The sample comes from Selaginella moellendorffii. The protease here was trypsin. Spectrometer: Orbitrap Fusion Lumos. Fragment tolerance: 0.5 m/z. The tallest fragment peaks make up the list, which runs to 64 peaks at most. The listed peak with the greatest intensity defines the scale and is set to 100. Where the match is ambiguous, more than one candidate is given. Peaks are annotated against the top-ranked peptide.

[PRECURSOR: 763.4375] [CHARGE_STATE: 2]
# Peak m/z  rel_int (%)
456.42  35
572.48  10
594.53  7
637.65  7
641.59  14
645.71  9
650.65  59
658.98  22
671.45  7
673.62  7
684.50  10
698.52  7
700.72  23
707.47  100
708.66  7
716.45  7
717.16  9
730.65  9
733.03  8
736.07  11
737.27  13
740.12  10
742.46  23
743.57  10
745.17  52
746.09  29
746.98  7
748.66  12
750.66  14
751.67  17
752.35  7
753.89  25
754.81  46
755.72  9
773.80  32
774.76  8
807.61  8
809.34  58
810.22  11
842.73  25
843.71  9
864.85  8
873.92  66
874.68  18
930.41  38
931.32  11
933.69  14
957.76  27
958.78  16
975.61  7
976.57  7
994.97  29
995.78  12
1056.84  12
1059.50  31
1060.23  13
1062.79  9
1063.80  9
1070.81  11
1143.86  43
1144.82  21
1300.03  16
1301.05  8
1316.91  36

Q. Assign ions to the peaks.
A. y4+ (456.42), y6+ (641.59), y8+ (842.73), y9+ (957.76), y10+ (1056.84), y11+ (1143.86), y11++ (572.48), y13+ (1300.03), y13++ (650.65), b7+ (684.50), b11+ (1070.81), prec-H2O++ (754.81), y8+ isotope (843.71), y9+ isotope (958.78), y11+ isotope (1144.82), y13+ isotope (1301.05)

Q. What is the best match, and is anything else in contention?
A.
  IIGVSVDSNGKPALR 0.99

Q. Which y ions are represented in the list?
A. y4, y6, y8, y9, y10, y11 and y13.

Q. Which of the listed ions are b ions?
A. b7 and b11.

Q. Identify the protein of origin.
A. Glycine cleavage system P protein (SELMODRAFT_153563, D8S913), residues 275 to 289.

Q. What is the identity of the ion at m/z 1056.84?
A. m/z 1056.84 is assigned as y10+, that is, the last 10 residues (VDSNGKPALR), charge 1+.